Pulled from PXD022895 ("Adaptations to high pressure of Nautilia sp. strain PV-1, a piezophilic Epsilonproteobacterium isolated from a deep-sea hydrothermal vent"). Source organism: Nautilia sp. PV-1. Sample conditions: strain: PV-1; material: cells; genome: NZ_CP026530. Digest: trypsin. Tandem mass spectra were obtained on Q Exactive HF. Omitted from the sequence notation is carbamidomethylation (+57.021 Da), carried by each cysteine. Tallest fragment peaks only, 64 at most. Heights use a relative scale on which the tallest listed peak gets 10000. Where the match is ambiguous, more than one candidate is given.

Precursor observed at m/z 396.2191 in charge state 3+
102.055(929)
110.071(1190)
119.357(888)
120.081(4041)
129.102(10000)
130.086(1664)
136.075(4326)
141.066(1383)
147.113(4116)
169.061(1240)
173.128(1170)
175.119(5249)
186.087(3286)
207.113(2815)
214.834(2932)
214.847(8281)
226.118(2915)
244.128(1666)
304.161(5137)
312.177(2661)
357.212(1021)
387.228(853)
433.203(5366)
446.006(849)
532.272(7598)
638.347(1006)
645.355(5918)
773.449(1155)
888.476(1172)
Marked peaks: [(175.119, "y1 +R"), (304.161, "y2 +E"), (433.203, "y3 +E"), (532.272, "y4 +V"), (645.355, "y5 +I"), (773.449, "y6 +K"), (387.228, "y6^2"), (888.476, "y7 +D"), (186.087, "b2 +AN"), (169.061, "b2-NH3"), (638.347, "b6-NH3"), (244.128, "int. DK"), (357.212, "int. IDK"), (102.055, "E immonium")]
First choice: ANIDKIVEER
Confidence in the match: 0.99
Molecular formula: C50H87N15O18 | Explained intensity: 46% | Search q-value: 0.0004 | From protein: YheB (NAMH_1592, B9L6J1) | Protein positions: 184-193